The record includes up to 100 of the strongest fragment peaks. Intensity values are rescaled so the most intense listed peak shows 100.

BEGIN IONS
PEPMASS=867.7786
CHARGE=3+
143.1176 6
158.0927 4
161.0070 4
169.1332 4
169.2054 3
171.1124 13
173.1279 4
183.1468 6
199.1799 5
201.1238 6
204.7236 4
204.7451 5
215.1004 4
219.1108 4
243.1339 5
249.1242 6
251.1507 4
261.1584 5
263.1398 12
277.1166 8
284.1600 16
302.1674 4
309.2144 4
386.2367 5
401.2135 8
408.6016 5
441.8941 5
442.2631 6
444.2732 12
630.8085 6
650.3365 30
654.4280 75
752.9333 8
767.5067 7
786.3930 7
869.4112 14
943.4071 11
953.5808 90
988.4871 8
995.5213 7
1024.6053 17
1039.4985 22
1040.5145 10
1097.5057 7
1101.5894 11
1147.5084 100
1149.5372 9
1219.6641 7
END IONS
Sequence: unidentified

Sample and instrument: The sample comes from Homo sapiens. Sample conditions: material: kidney glomeruli (laser-microdissected, FFPE biopsy); clinical group: membranous nephropathy. Proteolytic enzyme: trypsin. Acquisition instrument: Q Exactive.